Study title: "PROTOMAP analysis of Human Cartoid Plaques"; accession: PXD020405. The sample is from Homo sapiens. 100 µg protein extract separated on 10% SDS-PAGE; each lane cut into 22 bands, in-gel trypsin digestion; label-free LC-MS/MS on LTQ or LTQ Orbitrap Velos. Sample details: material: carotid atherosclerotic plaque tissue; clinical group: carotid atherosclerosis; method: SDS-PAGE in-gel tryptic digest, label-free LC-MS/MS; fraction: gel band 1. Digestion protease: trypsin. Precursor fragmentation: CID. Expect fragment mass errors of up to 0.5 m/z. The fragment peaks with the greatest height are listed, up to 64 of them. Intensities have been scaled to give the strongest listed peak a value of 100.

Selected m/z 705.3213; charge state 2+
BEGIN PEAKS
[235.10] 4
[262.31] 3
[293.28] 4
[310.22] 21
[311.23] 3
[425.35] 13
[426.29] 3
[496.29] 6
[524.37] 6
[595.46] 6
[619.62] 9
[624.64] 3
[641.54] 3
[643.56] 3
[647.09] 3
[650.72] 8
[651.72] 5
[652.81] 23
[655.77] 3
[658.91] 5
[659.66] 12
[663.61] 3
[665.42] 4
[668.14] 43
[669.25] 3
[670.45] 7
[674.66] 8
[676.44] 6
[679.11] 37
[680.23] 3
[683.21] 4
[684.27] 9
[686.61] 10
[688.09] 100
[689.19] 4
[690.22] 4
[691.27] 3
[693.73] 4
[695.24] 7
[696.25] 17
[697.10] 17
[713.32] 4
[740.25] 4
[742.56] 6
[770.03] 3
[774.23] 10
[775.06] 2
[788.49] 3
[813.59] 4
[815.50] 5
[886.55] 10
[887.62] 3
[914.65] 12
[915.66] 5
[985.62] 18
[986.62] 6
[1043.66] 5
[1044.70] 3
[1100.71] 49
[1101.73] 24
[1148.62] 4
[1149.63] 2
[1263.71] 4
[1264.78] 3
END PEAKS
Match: D[+57.0215]HGETAFAVYDK [50%] / [+57.0215]-DHGETAFAVYDK [20%] / DH[+57.0215]GETAFAVYDK [20%]
Species: Homo sapiens
Neutral mass: 1408.628 Da
Peak annotations, taking the likeliest candidate: y2 262.31; b2 310.22; y3 425.35; y3 M+1 426.29; b4 496.29; y4 524.37; y5 595.46; y11++ 619.62; precursor-H2O++ 696.25; y6 742.56; y7 813.59; b7 815.50; b8 886.55; b8 M+1 887.62; y8 914.65; y8 M+1 915.66; b9 985.62; b9 M+1 986.62; y9 1043.66; y9 M+1 1044.70; y10 1100.71; y10 M+1 1101.73; b10 1148.62; b10 M+1 1149.63; b11 1263.71; b11 M+1 1264.78